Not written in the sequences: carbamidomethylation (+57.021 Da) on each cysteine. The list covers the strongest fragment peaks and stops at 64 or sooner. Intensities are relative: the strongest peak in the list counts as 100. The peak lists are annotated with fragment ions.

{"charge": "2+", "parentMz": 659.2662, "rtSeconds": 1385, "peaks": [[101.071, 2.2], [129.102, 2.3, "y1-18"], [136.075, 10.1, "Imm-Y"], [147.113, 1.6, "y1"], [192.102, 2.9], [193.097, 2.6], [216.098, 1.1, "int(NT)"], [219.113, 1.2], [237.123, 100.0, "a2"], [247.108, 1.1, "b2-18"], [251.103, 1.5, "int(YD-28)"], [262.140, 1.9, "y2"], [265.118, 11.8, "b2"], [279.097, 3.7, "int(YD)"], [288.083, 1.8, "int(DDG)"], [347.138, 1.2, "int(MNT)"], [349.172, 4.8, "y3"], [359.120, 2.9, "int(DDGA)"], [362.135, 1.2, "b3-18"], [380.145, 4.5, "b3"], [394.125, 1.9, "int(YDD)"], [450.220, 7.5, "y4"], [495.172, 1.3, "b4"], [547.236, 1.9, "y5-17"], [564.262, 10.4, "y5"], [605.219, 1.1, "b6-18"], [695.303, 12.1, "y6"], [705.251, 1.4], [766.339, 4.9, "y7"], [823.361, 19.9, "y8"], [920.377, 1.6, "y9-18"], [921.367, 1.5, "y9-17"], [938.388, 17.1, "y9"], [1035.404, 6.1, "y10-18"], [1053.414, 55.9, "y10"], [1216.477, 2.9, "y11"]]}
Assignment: TYDDGAMNTSDK
Probability correct: 0.99
Mods: none; Backbone bonds with an ion: 11 of 11; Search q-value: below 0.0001; Observed mass: 1316.518 Da; Order not shown by the fragments: none

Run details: The origin of the sample is Prevotella intermedia ATCC 25611 = DSM 20706. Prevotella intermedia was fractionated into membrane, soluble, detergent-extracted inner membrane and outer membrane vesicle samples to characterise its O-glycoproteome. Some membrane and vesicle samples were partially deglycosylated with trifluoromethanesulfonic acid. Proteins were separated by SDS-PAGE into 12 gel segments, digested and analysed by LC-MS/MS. Experimental condition: strain: ATCC 25611. Protease for the digest: trypsin. Instrument of acquisition: Orbitrap Fusion Lumos.